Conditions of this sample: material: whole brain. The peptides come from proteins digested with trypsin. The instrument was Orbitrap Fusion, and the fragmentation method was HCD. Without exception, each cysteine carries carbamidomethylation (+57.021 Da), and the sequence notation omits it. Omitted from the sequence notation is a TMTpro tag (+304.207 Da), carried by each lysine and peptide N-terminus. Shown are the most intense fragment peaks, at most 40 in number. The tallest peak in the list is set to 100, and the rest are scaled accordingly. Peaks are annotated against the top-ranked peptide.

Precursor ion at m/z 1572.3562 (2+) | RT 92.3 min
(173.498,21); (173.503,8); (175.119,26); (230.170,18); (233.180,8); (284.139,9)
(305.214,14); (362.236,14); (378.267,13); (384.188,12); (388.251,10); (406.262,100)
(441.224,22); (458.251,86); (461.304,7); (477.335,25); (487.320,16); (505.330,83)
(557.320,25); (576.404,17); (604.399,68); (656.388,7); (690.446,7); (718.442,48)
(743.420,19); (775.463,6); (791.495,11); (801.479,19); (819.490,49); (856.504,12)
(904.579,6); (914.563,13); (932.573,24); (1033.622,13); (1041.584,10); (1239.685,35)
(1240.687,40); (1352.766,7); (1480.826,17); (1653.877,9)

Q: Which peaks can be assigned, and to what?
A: {"175.119": "y1", "458.251": "y3", "557.320": "y4", "656.388": "y5", "743.420": "y6", "856.504": "y7", "1041.584": "y9", "1239.685": "y11", "1352.766": "y12", "1480.826": "y13", "406.262": "b1", "505.330": "b2", "604.399": "b3", "718.442": "b4", "819.490": "b5", "932.573": "b6", "1033.622": "b7", "441.224": "y3-NH3", "487.320": "b2-H2O", "801.479": "b5-H2O", "914.563": "b6-H2O", "378.267": "a1", "477.335": "a2", "576.404": "a3", "690.446": "a4", "791.495": "a5", "904.579": "a6", "284.139": "PW internal", "384.188": "PTGQ internal", "305.214": "whole tag", "1240.687": "y11 13C"}

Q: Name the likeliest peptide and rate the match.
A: TVVNTITGSTNVGDQLPTGQLSVVPWR
Assignment confidence: 0.99

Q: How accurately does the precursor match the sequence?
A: The calculated m/z comes out at 1572.3546, for an error of +1.0 ppm.